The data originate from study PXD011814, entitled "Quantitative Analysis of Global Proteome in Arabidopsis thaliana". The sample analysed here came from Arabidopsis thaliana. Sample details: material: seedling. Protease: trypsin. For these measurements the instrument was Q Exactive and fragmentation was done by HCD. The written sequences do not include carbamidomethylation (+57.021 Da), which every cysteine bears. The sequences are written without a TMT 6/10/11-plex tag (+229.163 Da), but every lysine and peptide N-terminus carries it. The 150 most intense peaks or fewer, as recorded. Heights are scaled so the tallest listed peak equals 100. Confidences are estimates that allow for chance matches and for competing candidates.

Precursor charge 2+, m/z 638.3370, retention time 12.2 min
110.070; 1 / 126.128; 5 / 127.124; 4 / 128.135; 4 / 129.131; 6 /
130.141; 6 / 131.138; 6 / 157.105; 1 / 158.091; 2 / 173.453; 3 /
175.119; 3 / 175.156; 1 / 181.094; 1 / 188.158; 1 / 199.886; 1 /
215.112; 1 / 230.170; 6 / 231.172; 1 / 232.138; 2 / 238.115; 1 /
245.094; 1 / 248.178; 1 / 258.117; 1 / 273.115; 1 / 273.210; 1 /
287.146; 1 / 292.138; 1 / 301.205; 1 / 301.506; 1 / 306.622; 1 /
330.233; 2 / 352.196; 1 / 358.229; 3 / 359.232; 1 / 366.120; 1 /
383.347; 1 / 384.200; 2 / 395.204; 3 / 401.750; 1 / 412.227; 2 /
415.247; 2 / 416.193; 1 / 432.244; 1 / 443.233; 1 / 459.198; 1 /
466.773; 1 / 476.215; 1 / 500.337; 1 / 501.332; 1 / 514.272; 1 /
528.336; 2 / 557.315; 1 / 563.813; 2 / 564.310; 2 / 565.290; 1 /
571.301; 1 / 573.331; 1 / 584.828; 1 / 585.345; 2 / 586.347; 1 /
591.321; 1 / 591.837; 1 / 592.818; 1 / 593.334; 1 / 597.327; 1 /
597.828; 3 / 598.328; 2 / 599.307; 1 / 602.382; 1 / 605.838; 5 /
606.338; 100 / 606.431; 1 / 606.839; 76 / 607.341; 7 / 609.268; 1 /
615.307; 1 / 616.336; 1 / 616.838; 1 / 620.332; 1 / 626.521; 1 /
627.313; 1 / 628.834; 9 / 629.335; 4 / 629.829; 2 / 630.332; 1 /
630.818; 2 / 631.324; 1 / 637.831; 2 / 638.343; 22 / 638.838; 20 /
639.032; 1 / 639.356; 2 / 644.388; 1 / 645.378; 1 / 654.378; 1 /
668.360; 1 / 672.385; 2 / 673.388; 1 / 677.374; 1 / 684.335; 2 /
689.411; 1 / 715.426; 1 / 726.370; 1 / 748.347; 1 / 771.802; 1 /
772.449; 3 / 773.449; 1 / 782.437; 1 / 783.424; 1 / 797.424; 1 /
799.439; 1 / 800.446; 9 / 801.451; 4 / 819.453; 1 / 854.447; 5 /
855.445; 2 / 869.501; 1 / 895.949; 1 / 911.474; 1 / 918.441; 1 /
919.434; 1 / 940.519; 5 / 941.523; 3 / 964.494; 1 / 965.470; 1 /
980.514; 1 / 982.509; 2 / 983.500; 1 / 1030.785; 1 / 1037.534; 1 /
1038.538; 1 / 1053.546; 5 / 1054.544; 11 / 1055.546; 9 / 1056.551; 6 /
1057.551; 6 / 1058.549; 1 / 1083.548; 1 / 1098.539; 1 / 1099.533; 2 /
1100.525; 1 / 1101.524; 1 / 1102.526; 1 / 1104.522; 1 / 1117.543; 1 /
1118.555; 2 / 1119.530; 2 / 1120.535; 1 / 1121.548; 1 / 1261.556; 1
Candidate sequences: {"QGLGSQPM(ox)GR": "fairly high"}
Precursor mass error: -0.8 ppm | Share of listed intensity explained: 59% | Backbone bonds with an ion: 8 of 9 | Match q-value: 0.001 | Stretches of unproven order: P7-M8
Ion assignments: 175.119 = y1, 232.138 = y2, 748.347 = y7, 918.441 = y9, 358.229 = b1, 415.247 = b2, 528.336 = b3, 585.345 = b4, 672.385 = b5, 800.446 = b6, 158.091 = y1-NH3, 215.112 = y2-NH3, 412.227 = y4-CH4SO, 459.198 = y4-NH3, 684.335 = y7-CH4SO, 797.424 = y8-CH4SO, 854.447 = y9-CH4SO, 654.378 = b5-H2O, 782.437 = b6-H2O, 783.424 = b6-NH3, 1083.548 = b9-H2O, 330.233 = a1, 500.337 = a3, 644.388 = a5, 772.449 = a6, 606.338 = precursor-CH4SO^2, 629.829 = precursor-NH3^2, 230.170 = tag ion, 126.128 = tag reporter, 127.124 = tag reporter, 128.135 = tag reporter, 129.131 = tag reporter, 130.141 = tag reporter, 131.138 = tag reporter, 231.172 = tag ion 13C, 359.232 = b1 13C, 586.347 = b4 13C, 606.839 = precursor-CH4SO^2 13C, 607.341 = precursor-CH4SO^2 13C2, 630.332 = precursor-NH3^2 13C, 673.388 = b5 13C, 773.449 = a6 13C, 801.451 = b6 13C, 855.445 = y9-CH4SO 13C